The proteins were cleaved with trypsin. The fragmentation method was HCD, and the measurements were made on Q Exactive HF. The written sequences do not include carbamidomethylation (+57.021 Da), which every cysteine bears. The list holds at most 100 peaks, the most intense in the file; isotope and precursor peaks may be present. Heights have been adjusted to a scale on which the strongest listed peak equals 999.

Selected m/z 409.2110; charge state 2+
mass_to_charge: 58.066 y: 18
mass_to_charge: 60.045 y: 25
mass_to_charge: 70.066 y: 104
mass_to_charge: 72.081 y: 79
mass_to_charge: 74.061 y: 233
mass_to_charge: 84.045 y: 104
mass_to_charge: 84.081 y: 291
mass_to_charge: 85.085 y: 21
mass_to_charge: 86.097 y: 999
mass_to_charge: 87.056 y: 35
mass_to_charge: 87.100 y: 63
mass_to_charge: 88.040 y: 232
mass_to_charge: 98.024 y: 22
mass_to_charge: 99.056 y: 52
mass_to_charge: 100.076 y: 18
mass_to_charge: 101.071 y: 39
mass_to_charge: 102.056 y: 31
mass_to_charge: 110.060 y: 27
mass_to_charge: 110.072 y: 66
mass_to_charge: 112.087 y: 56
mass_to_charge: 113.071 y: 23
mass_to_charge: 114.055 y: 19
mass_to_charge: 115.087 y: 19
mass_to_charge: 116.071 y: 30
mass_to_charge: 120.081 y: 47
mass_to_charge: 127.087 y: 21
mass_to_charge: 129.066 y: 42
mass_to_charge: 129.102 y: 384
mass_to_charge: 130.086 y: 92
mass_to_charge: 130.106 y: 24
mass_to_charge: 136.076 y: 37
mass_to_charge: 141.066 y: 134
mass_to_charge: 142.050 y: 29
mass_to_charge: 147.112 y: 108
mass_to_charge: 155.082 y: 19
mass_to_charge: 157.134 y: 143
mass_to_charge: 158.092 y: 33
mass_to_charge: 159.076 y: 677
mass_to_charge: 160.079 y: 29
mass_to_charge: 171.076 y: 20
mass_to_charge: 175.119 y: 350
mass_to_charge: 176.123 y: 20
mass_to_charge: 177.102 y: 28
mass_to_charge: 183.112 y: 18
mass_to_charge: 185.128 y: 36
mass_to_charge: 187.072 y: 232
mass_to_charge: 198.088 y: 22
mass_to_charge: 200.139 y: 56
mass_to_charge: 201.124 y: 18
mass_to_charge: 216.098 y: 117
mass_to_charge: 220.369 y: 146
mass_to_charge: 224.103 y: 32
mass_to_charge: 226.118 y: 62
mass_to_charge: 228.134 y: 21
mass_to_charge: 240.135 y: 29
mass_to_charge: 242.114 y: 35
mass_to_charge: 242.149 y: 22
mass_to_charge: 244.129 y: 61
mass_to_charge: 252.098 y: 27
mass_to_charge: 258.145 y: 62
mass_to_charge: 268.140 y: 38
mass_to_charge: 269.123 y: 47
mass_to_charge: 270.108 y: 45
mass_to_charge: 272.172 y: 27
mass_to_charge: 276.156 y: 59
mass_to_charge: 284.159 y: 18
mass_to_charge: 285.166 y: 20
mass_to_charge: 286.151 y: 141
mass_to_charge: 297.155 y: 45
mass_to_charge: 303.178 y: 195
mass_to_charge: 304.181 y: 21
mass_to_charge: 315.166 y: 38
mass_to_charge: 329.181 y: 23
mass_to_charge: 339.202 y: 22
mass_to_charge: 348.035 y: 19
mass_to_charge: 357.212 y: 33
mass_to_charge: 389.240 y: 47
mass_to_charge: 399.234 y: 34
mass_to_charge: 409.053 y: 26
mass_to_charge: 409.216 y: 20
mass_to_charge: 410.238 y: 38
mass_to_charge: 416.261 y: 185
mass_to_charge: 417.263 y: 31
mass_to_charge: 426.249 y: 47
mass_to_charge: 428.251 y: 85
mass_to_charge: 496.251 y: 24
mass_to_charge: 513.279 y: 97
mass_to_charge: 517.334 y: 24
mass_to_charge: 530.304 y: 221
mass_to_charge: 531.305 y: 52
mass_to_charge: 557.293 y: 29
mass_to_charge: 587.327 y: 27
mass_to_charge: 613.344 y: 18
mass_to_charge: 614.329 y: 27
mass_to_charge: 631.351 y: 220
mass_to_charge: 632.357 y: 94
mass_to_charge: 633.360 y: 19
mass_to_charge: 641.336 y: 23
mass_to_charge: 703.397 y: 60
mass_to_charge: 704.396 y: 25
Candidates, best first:
1) DATNIQR - 0.99
Formula: C32H56N12O13 | Monoisotopic mass: 816.4090 Da | Matched intensity: 59% | Bonds covered: 5 of 6 | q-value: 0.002
Labelled peaks: immonium L/I at 86.097 | a(2) at 159.076 | y(1) at 175.119 | immonium T at 74.061 | a(1) at 88.040 | b(2) at 187.072 | y(4) at 530.304 | y(5) at 631.351 | y(2) at 303.178 | y(3) at 416.261 | y(2)-NH3 at 286.151 | internal TN at 216.098 | immonium Q-NH3 at 84.045 | y(4)-NH3 at 513.279 | y(5) isotope at 632.357 | immonium L/I isotope at 87.100 | internal NI-CO at 200.139 | immonium R-NH3 at 112.087 | y(4) isotope at 531.305 | b(3)-H2O at 270.108 | immonium Q at 101.071 | immonium N at 87.056 | y(3)-NH3 at 399.234 | y(1)-NH3 at 158.092 | y(3) isotope at 417.263 | a(2) isotope at 160.079 | y(5)-NH3 at 614.329 | internal TNI at 329.181 | internal IQ at 242.149 | internal TN-H2O at 198.088 | y(2) isotope at 304.181 | internal NI at 228.134 | y(2)-H2O at 285.166 | y(1) isotope at 176.123 | y(5) 2nd isotope at 633.360 | y(5)-H2O at 613.344